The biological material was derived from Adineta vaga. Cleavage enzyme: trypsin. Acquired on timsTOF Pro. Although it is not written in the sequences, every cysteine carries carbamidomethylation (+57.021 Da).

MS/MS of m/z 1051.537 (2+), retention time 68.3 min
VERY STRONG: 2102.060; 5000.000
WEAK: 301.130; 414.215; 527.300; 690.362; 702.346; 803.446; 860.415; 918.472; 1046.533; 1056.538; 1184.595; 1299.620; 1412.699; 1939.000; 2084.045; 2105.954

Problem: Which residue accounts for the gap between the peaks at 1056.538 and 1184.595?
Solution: With a residue mass of 128.059, glutamine (Q) matches the gap of 128.057.

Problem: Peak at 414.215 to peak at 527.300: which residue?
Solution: The observed gap, 113.085, agrees with the residue mass of leucine or isoleucine (L/I), 113.084.

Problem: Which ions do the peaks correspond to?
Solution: {"y(6)": 702.346, "y(8)": 860.415, "y(10)": 1056.538, "y(11)": 1184.595, "y(12)": 1299.620, "y(13)": 1412.699, "y(17)": 1939.000, "b(2)": 301.130, "b(3)": 414.215, "b(4)": 527.300, "b(5)": 690.362, "b(6)": 803.446, "b(7)": 918.472, "b(8)": 1046.533, "prec": 2102.060}

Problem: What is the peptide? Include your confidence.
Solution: {"YHLLYIDQPVGTGYSFTK": 0.99}